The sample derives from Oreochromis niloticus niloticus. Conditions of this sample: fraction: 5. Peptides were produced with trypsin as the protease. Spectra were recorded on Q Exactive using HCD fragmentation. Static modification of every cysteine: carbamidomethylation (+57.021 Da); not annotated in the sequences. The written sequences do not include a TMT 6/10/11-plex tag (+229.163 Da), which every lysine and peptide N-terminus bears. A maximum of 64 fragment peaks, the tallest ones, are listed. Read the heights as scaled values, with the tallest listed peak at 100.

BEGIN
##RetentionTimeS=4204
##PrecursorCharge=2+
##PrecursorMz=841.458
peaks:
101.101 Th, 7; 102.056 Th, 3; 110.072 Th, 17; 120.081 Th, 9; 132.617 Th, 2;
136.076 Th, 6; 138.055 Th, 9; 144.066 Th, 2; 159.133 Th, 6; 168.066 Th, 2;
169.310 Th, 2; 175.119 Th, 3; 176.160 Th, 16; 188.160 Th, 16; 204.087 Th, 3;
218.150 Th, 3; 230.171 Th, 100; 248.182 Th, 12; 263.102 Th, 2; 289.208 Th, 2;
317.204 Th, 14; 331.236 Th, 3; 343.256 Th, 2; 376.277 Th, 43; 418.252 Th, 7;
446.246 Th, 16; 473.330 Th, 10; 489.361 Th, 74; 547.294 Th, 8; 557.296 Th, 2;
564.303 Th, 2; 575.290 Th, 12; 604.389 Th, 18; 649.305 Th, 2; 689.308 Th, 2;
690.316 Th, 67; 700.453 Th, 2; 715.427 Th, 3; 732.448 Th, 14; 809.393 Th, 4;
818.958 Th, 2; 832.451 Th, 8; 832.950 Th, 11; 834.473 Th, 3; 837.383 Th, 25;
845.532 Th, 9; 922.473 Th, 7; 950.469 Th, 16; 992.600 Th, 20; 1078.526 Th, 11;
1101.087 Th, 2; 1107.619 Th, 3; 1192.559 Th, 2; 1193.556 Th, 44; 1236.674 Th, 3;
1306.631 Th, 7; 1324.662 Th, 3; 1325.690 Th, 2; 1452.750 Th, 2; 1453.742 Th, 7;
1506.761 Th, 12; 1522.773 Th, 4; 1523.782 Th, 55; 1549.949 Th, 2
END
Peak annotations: y1+ at 376.277 | y2+ at 489.361 | y3+ at 604.389 | y4+ at 732.448 | y5+ at 845.532 | y6+ at 992.600 | y7+ at 1107.619 | y8+ at 1236.674 | b1+ at 317.204 | b2+ at 446.246 | b3+ at 575.290 | b4+ at 690.316 | b5+ at 837.383 | b6+ at 950.469 | b7+ at 1078.526 | b8+ at 1193.556 | b9+ at 1306.631 | y4-NH3+ at 715.427 | a1+ at 289.208 | a2+ at 418.252 | a3+ at 547.294 | a5+ at 809.393 | a6+ at 922.473 | p-H2O++ at 832.451 | p-NH3++ at 832.950 | int(DF) at 263.102 | imm E at 102.056 | imm F at 120.081 | tag ion at 230.171
Suggested sequence: SEEDFIQDLK [near certain]
PTMs: only the fixed ones
Molecular formula: C69[13C]8H122N14[15N]2O25
Share of listed intensity explained: 71%
Cleavages seen: 9 of 9
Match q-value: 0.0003
Source protein: Uridylate-specific endoribonuclease (ENDOU, I3KSE6)
Taxon: Oreochromis niloticus
Neutral mass: 1680.901 Da